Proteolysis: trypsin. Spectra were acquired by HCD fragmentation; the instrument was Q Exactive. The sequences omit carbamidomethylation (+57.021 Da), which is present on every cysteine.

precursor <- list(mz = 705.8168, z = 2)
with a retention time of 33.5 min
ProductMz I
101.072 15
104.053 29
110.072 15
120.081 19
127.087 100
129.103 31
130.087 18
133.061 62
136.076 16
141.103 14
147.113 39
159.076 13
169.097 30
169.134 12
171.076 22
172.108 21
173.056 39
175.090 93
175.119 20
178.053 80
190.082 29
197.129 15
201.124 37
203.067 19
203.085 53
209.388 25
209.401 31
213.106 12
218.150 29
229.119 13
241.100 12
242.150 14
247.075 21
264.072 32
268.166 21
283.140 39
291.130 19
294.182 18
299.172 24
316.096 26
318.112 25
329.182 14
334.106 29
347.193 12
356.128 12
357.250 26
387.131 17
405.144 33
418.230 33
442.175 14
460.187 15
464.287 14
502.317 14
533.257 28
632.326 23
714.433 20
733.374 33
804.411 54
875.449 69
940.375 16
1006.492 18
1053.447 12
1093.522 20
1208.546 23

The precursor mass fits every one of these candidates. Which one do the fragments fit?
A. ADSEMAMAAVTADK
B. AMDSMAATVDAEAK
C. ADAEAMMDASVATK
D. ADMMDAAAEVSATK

Candidate B. The b and y ion matches total 1 for A, 15 for B, 1 for C and 3 for D.

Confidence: 99%
Fragment annotation:
| m/z | ion |
|---|---|
| 104.053 | M immonium |
| 129.103 | y1-H2O |
| 130.087 | y1-NH3 |
| 147.113 | y1 |
| 175.090 | a2 |
| 201.124 | y2-NH3 |
| 203.085 | b2 |
| 218.150 | y2 |
| 316.096 | int(MDS-H2O) |
| 318.112 | b3 |
| 329.182 | y3-H2O |
| 334.106 | int(MDS) |
| 347.193 | y3 |
| 387.131 | b4-H2O |
| 405.144 | b4 |
| 418.230 | y4 |
| 533.257 | y5 |
| 632.326 | y6 |
| 733.374 | y7 |
| 804.411 | y8 |
| 875.449 | y9 |
| 1006.492 | y10 |
| 1093.522 | y11 |
| 1208.546 | y12 |